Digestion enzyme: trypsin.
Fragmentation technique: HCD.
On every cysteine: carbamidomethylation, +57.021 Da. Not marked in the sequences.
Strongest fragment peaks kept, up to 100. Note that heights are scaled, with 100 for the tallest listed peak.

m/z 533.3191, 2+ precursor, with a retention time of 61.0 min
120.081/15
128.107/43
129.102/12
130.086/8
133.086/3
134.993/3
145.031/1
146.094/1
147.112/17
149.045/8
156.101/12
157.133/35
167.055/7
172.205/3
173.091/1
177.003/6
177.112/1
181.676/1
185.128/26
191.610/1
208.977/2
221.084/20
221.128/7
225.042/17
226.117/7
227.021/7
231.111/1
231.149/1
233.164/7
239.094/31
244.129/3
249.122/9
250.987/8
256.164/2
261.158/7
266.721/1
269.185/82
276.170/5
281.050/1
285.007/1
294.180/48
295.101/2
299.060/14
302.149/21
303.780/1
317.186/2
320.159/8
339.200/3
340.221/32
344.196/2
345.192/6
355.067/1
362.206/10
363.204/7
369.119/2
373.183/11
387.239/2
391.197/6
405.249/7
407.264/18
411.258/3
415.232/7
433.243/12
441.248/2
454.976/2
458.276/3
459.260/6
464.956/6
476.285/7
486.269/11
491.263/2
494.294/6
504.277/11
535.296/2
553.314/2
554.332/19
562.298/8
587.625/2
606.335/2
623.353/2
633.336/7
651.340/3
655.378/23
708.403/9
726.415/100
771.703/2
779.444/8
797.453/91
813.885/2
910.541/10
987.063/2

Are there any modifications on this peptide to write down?
Yes; acetylation on the N-terminus.

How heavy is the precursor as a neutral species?
1064.624 Da [(m/z − 1.00728) × 2].

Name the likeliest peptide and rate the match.
(ac)-IIAATFLFK
ID confidence: 99%
Other possibilities: nothing close

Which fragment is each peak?
120.08  imm. F
128.11  a_1
129.10  y_1-H2O
130.09  y_1-NH3
147.11  y_1
156.10  b_1
157.13  internal IA-CO
173.09  internal AT
185.13  internal IA
221.13  internal TF-CO
226.12  internal AAT-H2O
231.11  internal TF-H2O
233.16  internal FL-CO
244.13  internal AAT
249.12  internal TF
256.16  internal IAA
261.16  internal FL
269.19  b_2
276.17  y_2-H2O
294.18  y_2
302.15  internal ATF-H2O
320.16  internal ATF
340.22  b_3
344.20  internal TFL-H2O
362.21  internal TFL
391.20  internal AATF
407.26  y_3
411.26  b_4
433.24  internal ATFL
494.29  b_5-H2O
554.33  y_4
655.38  y_5
708.40  y_6-H2O
726.42  y_6
779.44  y_7-H2O
797.45  y_7
910.54  y_8